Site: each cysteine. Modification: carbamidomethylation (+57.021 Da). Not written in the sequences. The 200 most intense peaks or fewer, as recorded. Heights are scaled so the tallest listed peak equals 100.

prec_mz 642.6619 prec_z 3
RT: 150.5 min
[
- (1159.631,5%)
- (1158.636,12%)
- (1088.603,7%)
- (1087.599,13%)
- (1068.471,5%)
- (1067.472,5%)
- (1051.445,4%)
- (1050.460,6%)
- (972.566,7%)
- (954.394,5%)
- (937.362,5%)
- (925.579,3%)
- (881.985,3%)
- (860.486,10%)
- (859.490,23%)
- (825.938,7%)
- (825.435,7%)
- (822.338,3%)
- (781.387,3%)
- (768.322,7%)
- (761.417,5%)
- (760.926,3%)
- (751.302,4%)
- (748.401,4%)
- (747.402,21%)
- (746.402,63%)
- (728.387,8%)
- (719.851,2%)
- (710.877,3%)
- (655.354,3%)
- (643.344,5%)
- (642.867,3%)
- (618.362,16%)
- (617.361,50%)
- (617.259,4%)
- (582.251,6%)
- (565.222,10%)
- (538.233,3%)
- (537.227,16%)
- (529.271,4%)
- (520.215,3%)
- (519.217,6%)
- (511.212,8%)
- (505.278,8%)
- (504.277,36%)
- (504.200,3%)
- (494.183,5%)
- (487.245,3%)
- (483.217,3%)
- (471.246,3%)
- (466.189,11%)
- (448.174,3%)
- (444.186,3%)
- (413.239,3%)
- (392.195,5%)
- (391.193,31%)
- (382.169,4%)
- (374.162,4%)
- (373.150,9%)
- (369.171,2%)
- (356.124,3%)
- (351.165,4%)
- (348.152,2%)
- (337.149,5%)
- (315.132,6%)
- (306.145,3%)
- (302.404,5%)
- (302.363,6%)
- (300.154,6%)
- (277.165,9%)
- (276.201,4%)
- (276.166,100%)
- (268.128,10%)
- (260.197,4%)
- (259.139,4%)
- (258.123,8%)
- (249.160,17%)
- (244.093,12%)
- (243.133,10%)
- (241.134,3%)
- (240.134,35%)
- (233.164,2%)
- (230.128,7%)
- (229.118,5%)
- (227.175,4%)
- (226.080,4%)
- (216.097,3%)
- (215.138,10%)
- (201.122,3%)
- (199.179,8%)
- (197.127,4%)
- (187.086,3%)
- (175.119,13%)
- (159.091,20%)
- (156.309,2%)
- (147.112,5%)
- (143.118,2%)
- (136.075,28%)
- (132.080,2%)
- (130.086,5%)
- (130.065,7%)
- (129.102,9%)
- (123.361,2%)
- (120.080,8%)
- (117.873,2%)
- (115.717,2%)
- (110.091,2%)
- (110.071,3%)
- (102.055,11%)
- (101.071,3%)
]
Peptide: D[Dehydrated]GLNEAWADLLELIDTR - 75%; alternatively DGLNE[Dehydrated]AWADLLELIDTR - 10%; alternatively another sequence or form - 15%
Measured neutral mass: 1924.964 Da
Peaks accounted for under the best match:
| m/z | ion |
|---|---|
| 102.06 | immonium E |
| 159.09 | immonium W |
| 175.12 | y1 |
| 199.18 | int(LL-CO) |
| 201.12 | int(DL-CO) |
| 215.14 | int(LE-CO) |
| 216.10 | int(NE-CO) |
| 226.08 | int(NE-H2O) |
| 227.18 | int(LL) |
| 229.12 | int(DL) |
| 230.13 | int(AW-CO) |
| 240.13 | a3 |
| 241.13 | a3+i |
| 243.13 | int(LE) |
| 244.09 | int(NE) |
| 258.12 | int(AW) |
| 259.14 | y2-NH3 |
| 268.13 | b3 |
| 276.17 | y2 |
| 277.17 | y2+i |
| 300.15 | int(ADL) |
| 315.13 | int(NEA) |
| 373.15 | int(WAD) |
| 374.16 | y3-NH3 |
| 382.17 | b4 |
| 391.19 | y3 |
| 392.20 | y3+i |
| 413.24 | int(ADLL) |
| 444.19 | int(AWAD) |
| 471.25 | int(DLLE) |
| 483.22 | a5 |
| 487.25 | y4-NH3 |
| 494.18 | b5-NH3 |
| 504.28 | y4 |
| 505.28 | y4+i |
| 511.21 | b5 |
| 565.22 | b6-NH3 |
| 582.25 | b6 |
| 617.36 | y5 |
| 618.36 | y5+i |
| 728.39 | y6-H2O |
| 746.40 | y6 |
| 747.40 | y6+i |
| 748.40 | y6+2i |
| 751.30 | b7-NH3 |
| 768.32 | b7 |
| 822.34 | b8-NH3 |
| 859.49 | y7 |
| 860.49 | y7+i |
| 937.36 | b9-NH3 |
| 954.39 | b9 |
| 972.57 | y8 |
| 1050.46 | b10-NH3 |
| 1067.47 | b10 |
| 1068.47 | b10+i |
| 1087.60 | y9 |
| 1088.60 | y9+i |
| 1158.64 | y10 |
| 1159.63 | y10+i |

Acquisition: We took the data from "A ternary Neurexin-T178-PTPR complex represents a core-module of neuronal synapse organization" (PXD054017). Organisms in this study: Mus musculus and Rattus norvegicus. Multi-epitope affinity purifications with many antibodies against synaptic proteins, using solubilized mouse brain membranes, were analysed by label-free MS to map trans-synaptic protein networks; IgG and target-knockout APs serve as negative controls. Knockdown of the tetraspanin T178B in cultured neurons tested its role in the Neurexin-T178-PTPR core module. The digesting enzyme was trypsin. Note that fragmentation was by HCD.